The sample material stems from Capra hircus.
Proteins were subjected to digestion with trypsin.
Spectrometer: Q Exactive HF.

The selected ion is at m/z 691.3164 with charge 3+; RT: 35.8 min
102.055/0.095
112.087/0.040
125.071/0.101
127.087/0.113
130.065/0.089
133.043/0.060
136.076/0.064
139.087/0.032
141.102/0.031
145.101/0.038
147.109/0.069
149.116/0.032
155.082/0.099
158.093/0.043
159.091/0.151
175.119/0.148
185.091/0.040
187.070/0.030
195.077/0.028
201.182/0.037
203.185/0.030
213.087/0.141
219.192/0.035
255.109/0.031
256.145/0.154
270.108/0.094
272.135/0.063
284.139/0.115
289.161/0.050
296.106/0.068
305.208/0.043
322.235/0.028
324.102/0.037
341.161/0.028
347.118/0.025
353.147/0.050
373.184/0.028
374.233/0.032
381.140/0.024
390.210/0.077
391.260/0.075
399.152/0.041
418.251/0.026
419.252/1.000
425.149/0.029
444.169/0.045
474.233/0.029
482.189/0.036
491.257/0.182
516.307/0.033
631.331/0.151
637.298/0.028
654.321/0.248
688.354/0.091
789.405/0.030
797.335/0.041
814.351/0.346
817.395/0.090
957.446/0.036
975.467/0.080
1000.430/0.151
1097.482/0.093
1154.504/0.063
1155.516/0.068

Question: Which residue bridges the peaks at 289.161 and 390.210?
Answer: The spacing of 101.049 matches threonine (T), whose residue mass is 101.048.

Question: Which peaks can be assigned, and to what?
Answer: y1 +R 175.12, y2 +N 289.16, y3 +T 390.21, y4 +T 491.26, y5 +Y 654.32, y6 +C[Carbamidomethyl] 814.35, y7 +W 1000.43, y8 +P 1097.48, y9 +G 1154.50, b1 +[iTRAQ8plex]-N 419.25, b2 +P 516.31, b3 +D 631.33, b4 +G 688.35, b5 +E 817.40, b7 +TG 975.47, y1-NH3 158.09, y2-NH3 272.14, y3-NH3 373.18, y4-NH3 474.23, y5-NH3 637.30, a1 391.26, a5 789.41, int GP-CO 127.09, int GP 155.08, int PD-CO 185.09, int GE 187.07, int PD 213.09, int PW-CO 256.15, int PDG 270.11, int PW 284.14, int C[Carbamidomethyl]Y-CO 296.11, int C[Carbamidomethyl]Y 324.10, int GPW 341.16, int WC[Carbamidomethyl] 347.12, int PDGE 399.15, int C[Carbamidomethyl]YT 425.15, int PWC[Carbamidomethyl] 444.17, Imm-E 102.06, Imm-R-NH3 112.09, Imm-C(cam) 133.04, Imm-Y 136.08, Imm-W 159.09, y9 iso1 1155.52

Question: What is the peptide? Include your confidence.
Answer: [iTRAQ8plex]-NPDGETGPWC[Carbamidomethyl]YTTNR (secure, 99%)